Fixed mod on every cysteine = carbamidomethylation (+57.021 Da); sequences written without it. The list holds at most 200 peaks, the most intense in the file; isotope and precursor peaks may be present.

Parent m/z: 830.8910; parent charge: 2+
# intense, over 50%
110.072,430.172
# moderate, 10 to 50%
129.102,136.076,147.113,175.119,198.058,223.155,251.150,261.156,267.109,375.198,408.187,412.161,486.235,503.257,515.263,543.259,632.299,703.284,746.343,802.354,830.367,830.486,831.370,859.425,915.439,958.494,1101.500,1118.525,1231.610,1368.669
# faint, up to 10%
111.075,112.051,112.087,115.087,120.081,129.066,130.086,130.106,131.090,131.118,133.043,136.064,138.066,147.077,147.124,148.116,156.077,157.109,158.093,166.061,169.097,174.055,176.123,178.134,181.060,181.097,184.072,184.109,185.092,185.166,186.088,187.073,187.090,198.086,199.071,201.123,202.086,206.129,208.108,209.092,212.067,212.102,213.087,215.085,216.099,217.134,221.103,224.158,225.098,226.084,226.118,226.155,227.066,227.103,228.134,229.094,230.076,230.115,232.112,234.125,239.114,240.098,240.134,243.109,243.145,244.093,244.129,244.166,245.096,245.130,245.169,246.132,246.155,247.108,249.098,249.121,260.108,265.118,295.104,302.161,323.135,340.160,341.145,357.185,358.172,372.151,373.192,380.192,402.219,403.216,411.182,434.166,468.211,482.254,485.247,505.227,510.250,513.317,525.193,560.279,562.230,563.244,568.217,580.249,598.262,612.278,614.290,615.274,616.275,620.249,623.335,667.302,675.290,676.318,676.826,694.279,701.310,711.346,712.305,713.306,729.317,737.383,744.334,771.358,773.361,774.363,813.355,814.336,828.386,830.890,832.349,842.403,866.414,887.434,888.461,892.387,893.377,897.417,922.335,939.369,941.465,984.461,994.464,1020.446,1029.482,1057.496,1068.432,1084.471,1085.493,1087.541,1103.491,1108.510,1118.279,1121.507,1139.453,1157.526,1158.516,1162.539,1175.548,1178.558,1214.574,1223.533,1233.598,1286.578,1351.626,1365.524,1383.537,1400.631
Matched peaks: [(110.072, "H immonium"), (111.075, "H immonium isotope"), (129.102, "y1-H2O"), (130.086, "y1-NH3"), (130.106, "y1-H2O isotope"), (131.090, "y1-NH3 isotope"), (133.043, "C(cam) immonium"), (136.076, "Y immonium"), (147.113, "y1"), (148.116, "y1 isotope"), (216.099, "int. NE-CO"), (223.155, "int. HL-CO"), (224.158, "int. HL-CO isotope"), (226.084, "int. NE-H2O"), (228.134, "int. IN"), (229.094, "int. NN"), (232.112, "int. CV-CO"), (239.114, "int. EH-CO"), (243.109, "int. QN"), (243.145, "y2-H2O"), (244.093, "int. NE"), (244.129, "y2-NH3"), (245.096, "int. NE isotope"), (245.130, "y2-NH3 isotope"), (246.132, "y2-NH3 2nd isotope"), (249.098, "int. EH-H2O"), (251.150, "int. HL"), (260.108, "int. CV"), (261.156, "y2"), (265.118, "a2"), (267.109, "int. EH"), (358.172, "y3-NH3"), (372.151, "int. NEQ"), (373.192, "int. LCV"), (375.198, "y3"), (380.192, "int. EHL"), (411.182, "int. HLC"), (412.161, "b3-H2O"), (430.172, "b3"), (485.247, "y4-H2O"), (486.235, "y4-NH3"), (503.257, "y4"), (510.250, "int. HLCV"), (515.263, "a4"), (543.259, "b4"), (614.290, "y5-H2O"), (615.274, "y5-NH3"), (632.299, "y5"), (675.290, "a5"), (676.318, "y11-NH3 2+"), (703.284, "b5"), (729.317, "y6-NH3"), (746.343, "y6"), (774.363, "a6"), (802.354, "b6"), (830.890, "p 2+"), (842.403, "y7-NH3"), (859.425, "y7"), (915.439, "b7"), (941.465, "y8-NH3"), (958.494, "y8"), (1029.482, "b8"), (1101.500, "y9-NH3"), (1118.525, "y9"), (1158.516, "b9"), (1214.574, "y10-NH3"), (1231.610, "y10"), (1286.578, "b10"), (1368.669, "y11"), (1400.631, "b11")]
Putative peptide: YEHLCVINEQNNK (very high, 99%)
Molecular formula: C70H109N21O24S
Share of listed intensity explained: 67%
Cleavages seen: 11 of 12
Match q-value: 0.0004
Measured neutral mass: 1659.767 Da
Order not shown by the fragments: Y1-E2

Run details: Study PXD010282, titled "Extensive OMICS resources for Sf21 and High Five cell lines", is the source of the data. Species in the dataset: Spodoptera frugiperda and Trichoplusia ni. Experimental condition: strain: Sf21; material: cells; extract: tryptic peptides, high pH reversed-phase prefractionated; method: MaxQuant Andromeda peak list, HCD FTMS. Enzyme used for proteolysis: trypsin. Peaks come from MaxQuant's processed lists, in which most multiply charged fragments are given as 1+.